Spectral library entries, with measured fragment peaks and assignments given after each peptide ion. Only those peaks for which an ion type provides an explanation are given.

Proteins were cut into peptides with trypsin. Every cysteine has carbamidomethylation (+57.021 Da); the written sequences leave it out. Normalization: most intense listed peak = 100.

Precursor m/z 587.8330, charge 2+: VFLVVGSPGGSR
86.10|51 (imm(L/I))
120.08|42 (imm(F))
129.10|6 (int. VG-CO)
157.10|1 (int. VG)
158.09|1 (y(1)-NH3)
171.15|2 (int. VV-CO)
175.12|2 (y(1))
185.16|20 (int. LV-CO)
199.14|4 (int. VV)
212.10|2 (int. PGG)
213.16|14 (int. LV)
219.15|56 (a(2))
233.17|6 (int. FL-CO)
247.14|100 (b(2))
261.16|13 (int. FL)
312.23|4 (int. LVV)
360.23|61 (b(3))
431.30|8 (a(4))
456.22|7 (y(5)-NH3)
459.30|14 (b(4))
473.25|21 (y(5))
560.28|10 (y(6))
599.29|2 (y(7)-H2O)
617.30|80 (y(7))
698.36|2 (y(8)-H2O)
716.37|90 (y(8))
815.44|40 (y(9))
928.52|25 (y(10))
Confidence: 0.99

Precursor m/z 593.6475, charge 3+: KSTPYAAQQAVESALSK
129.10|82 (y(1)-H2O)
130.09|14 (y(1)-NH3)
136.08|14 (imm(Y))
143.12|32 (int. AV-CO)
147.11|31 (y(1))
171.11|17 (int. AV)
185.13|11 (int. AL)
200.10|46 (int. AQ)
201.12|13 (y(4)-NH3++)
216.13|8 (b(2))
234.14|56 (y(2))
299.17|9 (b(3)-H2O)
332.16|28 (int. PYA)
347.23|14 (y(3))
505.30|37 (y(5))
577.30|27 (b(5))
634.34|100 (y(6))
648.34|78 (b(6))
701.35|11 (b(7)-H2O)
719.37|49 (b(7))
733.41|81 (y(7))
804.44|74 (y(8))
829.42|9 (b(8)-H2O)
847.43|30 (b(8))
932.50|27 (y(9))
Confidence: 0.99